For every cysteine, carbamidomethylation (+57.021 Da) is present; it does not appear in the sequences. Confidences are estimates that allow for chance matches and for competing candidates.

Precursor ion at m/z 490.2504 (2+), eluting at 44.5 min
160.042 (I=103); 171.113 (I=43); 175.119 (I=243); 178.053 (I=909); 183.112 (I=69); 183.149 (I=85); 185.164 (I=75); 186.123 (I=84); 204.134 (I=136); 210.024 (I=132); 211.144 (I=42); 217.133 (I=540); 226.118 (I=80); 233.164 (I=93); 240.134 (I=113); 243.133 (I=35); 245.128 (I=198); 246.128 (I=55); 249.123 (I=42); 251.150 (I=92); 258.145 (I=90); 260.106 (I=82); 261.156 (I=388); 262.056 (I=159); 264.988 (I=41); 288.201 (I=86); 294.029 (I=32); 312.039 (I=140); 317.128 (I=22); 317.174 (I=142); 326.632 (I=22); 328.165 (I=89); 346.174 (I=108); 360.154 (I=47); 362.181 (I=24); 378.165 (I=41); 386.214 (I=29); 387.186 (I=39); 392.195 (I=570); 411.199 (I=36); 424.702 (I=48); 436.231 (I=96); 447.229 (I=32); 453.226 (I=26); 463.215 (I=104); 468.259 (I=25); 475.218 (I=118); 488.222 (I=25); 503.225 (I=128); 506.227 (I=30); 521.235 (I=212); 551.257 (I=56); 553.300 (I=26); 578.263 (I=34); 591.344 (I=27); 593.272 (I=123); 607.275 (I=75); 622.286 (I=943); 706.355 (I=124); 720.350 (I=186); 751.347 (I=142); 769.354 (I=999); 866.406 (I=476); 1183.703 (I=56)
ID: IPFTEMGGK (0.99)
Mods: none | Molecular formula: C44H70N10O13S | Error: +1.8 ppm | Intensity explained: 57% | Bonds covered: 7 of 8 | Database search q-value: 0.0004 | Residues whose order the peaks leave open: G8-K9
Fragment annotation: a2 at 183.149, y2-H2O at 186.123, y2 at 204.134, b2 at 211.144, internal PF-CO at 217.133, internal PF at 245.128, internal FT at 249.123, y3 at 261.156, internal PFT-H2O at 328.165, internal PFT at 346.174, internal FTE-H2O at 360.154, internal FTE at 378.165, y4 at 392.195, y8-H2O²⁺ at 424.702, internal PFTE at 475.218, y5-H2O at 503.225, y5 at 521.235, y6 at 622.286, y7-H2O at 751.347, y7 at 769.354, y8 at 866.406

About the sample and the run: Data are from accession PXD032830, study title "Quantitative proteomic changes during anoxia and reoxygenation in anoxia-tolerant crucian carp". Experimental condition: organism: Carassius carassius. Proteolysis: trypsin. These spectra were measured on Q Exactive.